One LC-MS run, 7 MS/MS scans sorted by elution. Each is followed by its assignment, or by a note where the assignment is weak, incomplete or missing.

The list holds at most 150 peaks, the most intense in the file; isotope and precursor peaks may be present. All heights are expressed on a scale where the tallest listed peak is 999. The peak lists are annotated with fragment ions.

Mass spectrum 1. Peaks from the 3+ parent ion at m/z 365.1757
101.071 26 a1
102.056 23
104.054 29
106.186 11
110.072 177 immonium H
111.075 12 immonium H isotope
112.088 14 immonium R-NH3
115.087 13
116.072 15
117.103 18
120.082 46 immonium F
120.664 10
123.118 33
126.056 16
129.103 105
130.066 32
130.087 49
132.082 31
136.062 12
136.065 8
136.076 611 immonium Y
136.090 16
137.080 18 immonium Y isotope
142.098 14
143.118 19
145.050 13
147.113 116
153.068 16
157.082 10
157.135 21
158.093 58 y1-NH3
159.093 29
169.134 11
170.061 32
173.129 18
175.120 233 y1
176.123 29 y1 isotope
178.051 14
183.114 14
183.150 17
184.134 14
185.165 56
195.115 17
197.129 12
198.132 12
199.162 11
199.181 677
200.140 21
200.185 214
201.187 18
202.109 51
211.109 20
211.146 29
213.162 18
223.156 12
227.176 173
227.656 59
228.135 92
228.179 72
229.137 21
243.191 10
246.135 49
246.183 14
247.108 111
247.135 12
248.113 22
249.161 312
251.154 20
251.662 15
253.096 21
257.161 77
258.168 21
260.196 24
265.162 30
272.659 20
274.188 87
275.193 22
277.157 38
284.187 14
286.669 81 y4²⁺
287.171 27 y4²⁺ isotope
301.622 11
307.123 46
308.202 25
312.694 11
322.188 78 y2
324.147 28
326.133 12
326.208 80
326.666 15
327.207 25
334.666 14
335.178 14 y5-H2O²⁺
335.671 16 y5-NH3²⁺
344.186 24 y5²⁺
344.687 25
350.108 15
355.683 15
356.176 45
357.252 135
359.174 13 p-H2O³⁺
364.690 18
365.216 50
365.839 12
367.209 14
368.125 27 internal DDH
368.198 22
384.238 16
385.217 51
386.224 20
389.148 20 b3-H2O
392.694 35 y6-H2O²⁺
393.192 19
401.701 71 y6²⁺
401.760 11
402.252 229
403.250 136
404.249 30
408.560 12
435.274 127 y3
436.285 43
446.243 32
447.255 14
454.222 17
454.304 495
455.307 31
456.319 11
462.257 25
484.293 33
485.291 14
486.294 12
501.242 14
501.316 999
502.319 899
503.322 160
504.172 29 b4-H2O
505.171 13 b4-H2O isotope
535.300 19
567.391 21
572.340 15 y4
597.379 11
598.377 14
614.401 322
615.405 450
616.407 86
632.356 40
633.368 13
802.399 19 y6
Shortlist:
1. QYDDHLFR (0.99)
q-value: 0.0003 | Protein: tRNA threonylcarbamoyladenosine dehydratase 1 (TCD1, P38756) | Organism: Saccharomyces cerevisiae | Neutral mass: 1092.505 Da

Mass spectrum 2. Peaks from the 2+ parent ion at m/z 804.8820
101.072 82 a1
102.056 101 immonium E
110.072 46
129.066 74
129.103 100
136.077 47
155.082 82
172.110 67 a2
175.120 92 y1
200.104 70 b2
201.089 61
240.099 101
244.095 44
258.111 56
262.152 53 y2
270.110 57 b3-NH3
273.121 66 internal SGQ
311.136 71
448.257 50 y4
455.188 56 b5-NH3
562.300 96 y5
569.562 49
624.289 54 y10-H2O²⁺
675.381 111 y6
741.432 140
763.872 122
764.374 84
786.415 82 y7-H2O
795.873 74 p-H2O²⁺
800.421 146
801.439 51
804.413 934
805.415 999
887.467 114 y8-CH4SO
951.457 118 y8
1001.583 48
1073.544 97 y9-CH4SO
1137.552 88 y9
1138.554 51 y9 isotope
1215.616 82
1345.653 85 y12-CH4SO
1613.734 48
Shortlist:
1. QASGQWM[Oxidation]ELNSVSR (0.99)
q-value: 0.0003 | Protein: Protein SOV1, mitochondrial (SOV1, Q04748) | Organism: Saccharomyces cerevisiae | Neutral mass: 1607.749 Da

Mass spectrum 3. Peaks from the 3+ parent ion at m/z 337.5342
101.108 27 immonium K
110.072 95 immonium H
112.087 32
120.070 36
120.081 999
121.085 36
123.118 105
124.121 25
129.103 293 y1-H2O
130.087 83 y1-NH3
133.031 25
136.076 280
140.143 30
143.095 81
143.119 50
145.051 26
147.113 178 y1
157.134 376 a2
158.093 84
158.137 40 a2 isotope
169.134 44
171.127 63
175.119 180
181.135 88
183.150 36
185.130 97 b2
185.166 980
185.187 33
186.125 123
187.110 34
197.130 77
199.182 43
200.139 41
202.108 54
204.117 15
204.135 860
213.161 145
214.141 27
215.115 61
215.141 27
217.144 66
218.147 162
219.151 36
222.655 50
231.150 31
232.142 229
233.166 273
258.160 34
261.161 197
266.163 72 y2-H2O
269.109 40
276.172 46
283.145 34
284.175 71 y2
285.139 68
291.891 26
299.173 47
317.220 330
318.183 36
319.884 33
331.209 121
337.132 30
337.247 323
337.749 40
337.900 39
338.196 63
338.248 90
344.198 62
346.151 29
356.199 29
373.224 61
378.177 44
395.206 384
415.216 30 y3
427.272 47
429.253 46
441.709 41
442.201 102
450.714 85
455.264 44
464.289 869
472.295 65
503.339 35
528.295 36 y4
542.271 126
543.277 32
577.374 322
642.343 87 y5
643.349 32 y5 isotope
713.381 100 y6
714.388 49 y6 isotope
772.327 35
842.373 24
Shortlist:
1. AILANLMHK (0.90)
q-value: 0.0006 | Protein: Mitochondrial intermediate peptidase (OCT1, P35999) | Organism: Saccharomyces cerevisiae | Neutral mass: 1009.581 Da

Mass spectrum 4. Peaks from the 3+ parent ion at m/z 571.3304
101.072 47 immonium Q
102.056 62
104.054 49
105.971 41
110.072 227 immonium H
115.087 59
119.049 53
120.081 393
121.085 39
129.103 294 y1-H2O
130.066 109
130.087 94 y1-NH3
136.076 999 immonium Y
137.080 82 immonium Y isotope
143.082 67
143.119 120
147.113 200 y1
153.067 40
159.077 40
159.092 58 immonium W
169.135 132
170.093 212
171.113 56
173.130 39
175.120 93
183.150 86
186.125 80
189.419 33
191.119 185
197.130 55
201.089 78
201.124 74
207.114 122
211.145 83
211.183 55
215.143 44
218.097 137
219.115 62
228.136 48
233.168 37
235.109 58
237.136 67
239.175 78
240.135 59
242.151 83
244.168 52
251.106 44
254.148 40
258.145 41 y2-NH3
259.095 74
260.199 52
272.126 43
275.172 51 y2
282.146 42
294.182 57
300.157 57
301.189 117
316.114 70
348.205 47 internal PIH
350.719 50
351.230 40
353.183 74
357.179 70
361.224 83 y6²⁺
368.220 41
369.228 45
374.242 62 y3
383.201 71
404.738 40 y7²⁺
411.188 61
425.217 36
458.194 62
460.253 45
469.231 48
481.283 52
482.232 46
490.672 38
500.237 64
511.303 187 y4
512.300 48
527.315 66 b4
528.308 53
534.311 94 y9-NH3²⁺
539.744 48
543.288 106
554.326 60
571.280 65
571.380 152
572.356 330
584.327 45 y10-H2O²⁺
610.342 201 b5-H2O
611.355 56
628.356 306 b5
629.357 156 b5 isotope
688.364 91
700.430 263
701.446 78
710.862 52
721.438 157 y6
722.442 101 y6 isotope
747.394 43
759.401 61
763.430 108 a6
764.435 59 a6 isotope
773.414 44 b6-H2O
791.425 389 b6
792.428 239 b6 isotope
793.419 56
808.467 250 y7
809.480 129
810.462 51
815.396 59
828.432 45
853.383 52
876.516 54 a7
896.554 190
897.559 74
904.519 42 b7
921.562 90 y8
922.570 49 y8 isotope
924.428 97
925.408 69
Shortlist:
1. RAIWTYISPIHVQK (0.99)
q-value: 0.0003 | Protein: Small ribosomal subunit protein mS27 (MRP13, P12686) | Organism: Saccharomyces cerevisiae | Neutral mass: 1710.969 Da

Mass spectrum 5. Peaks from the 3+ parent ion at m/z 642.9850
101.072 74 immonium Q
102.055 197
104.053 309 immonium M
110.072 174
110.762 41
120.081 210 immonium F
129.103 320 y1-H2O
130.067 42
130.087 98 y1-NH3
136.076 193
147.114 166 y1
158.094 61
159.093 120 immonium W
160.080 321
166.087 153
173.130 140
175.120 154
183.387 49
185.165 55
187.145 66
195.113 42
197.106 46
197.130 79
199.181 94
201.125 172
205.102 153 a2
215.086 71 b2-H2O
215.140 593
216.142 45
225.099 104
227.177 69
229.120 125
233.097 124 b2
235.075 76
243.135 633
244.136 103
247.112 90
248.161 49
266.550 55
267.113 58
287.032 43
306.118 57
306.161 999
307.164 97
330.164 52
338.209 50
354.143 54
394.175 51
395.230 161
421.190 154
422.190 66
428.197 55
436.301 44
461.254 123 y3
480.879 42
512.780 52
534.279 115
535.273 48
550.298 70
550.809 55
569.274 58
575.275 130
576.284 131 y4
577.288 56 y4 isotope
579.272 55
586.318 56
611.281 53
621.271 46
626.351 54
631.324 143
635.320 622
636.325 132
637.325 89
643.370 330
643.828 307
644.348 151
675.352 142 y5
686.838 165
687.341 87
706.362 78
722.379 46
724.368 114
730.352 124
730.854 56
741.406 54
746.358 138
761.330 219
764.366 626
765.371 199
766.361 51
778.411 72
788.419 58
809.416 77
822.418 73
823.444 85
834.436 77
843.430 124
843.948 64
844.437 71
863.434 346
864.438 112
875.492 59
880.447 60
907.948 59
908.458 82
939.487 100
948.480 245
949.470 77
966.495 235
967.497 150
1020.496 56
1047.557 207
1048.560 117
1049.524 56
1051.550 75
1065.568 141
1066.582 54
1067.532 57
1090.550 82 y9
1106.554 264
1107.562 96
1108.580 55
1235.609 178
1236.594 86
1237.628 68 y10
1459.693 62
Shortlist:
1. MTVDDKFNTSLVDWQK (0.90)
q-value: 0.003 | Protein: Mitochondrial RNA-splicing protein MRS1 (MRS1, P07266) | Organism: Saccharomyces cerevisiae | Neutral mass: 1925.933 Da

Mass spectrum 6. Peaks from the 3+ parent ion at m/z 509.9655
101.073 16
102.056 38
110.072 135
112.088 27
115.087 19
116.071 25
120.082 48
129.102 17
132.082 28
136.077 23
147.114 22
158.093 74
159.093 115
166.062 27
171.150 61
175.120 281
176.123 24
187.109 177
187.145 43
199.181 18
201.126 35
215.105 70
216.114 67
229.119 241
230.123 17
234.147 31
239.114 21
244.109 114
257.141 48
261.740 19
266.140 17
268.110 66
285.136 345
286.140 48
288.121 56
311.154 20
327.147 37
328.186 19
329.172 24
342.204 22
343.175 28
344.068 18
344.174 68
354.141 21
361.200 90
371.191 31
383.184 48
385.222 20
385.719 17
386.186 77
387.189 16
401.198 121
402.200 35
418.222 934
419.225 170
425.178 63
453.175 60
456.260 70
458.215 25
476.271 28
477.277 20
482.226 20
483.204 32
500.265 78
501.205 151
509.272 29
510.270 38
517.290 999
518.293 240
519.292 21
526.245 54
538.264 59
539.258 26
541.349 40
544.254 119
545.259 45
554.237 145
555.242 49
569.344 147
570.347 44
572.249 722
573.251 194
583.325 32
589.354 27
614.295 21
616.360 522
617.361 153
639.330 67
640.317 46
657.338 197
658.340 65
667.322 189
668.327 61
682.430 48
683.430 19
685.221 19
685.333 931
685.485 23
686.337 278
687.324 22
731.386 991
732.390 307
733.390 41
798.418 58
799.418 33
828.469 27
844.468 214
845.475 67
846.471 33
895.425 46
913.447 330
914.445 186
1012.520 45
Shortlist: none found
Neutral mass: 1526.875 Da
A peptide near this m/z would explain some peaks: FHTDAIIDVVGWR (3+, m/z 510.27): 175.120 = y1 | 285.136 = b2 | 361.200 = y2 | 418.222 = y3 | 501.205 = b4 | 517.290 = y4 | 572.249 = b5 | 616.360 = y5 | 685.333 = b6 | 731.386 = y6 | 798.418 = b7 | 844.468 = y7 | 913.447 = b8

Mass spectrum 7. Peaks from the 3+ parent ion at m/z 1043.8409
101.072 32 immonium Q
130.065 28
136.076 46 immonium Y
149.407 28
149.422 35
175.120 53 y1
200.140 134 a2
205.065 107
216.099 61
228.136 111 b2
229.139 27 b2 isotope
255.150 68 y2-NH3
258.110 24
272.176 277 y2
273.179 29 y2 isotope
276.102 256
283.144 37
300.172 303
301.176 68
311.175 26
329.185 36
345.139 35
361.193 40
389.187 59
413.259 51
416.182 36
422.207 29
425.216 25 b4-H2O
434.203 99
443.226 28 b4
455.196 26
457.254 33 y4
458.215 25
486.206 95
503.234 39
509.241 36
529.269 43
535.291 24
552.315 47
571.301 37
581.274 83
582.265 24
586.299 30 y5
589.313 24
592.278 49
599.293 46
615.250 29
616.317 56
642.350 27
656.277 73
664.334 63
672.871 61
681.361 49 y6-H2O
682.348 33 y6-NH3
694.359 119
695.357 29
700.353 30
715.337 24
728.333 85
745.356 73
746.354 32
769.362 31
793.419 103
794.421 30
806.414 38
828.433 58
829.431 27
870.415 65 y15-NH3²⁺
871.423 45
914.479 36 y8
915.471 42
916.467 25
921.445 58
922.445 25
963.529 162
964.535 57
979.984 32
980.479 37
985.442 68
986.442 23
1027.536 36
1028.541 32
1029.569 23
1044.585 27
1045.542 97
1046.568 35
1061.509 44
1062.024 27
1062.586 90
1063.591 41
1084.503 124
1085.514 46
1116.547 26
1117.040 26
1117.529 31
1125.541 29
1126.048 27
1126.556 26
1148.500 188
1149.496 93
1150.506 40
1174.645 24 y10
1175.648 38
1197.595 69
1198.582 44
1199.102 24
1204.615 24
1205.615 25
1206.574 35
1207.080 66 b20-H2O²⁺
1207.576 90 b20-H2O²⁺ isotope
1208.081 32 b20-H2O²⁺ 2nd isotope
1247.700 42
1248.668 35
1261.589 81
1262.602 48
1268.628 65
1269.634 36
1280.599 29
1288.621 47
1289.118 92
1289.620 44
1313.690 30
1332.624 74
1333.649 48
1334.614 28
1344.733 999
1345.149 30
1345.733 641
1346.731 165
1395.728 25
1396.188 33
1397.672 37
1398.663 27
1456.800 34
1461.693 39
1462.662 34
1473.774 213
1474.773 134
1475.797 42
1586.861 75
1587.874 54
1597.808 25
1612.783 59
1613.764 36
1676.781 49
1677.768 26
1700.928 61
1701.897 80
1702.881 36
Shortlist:
1. NLNTLYYQYTVQDSDHFLSQIENAPR (0.90)
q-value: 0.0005 | Protein: Meiotic sister-chromatid recombination protein 6, mitochondrial (MSC6, Q08818) | Organism: Saccharomyces cerevisiae | Neutral mass: 3128.501 Da

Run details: The sample was taken from Saccharomyces cerevisiae. Conditions of this sample: material: mitochondria; genotype: fmp40 deletion; method: Orbitrap Exploris 480, DDA positive mode. The protease used was trypsin. The method of fragmentation was HCD.